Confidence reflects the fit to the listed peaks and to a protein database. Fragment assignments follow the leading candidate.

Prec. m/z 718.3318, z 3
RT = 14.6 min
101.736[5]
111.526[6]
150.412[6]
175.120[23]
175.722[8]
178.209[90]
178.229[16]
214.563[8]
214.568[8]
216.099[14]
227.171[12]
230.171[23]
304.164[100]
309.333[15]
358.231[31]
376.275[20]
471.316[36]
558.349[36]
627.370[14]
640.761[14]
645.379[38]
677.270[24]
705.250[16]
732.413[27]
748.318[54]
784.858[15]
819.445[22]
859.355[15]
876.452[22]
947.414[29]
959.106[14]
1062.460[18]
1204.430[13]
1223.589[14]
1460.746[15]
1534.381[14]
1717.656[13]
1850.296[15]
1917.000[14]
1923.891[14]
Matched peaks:
m/z 175.12: y1 +R
m/z 304.16: y2 +E
m/z 677.27: y5 +EED
m/z 748.32: y6 +A
m/z 947.41: y8 +AQ
m/z 358.23: b1 +(tmt)-Q
m/z 471.32: b2 +L
m/z 558.35: b3 +S
m/z 645.38: b4 +S
m/z 732.41: b5 +S
m/z 819.45: b6 +S
m/z 859.36: y7-NH3
m/z 627.37: b4-H2O
m/z 216.10: internal-NT
m/z 230.17: intact tag
Possible identities:
#1 (tmt)-QLSSSSGNTDAQAEEDER, confident, 99%
Modifications: a TMT 6/10/11-plex tag on the N-terminus; Calculated monoisotopic mass: 2151.9719 Da; Explained intensity: 55%; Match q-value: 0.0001; Protein: CAP-Gly domain-containing linker protein 1 (Clip1, Q922J3); Species: Mus musculus; Measured neutral mass: 2151.974 Da; Order not shown by the fragments: G7-D10, A11-Q12, E14-D16

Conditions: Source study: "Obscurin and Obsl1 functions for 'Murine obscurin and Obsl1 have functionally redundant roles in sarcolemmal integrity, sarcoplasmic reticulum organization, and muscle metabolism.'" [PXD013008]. The sample originates from Mus musculus. Conditions of this sample: run type: fraction series; material: soleus muscle. The sample was digested using trypsin. Acquired on LTQ Orbitrap Elite with HCD.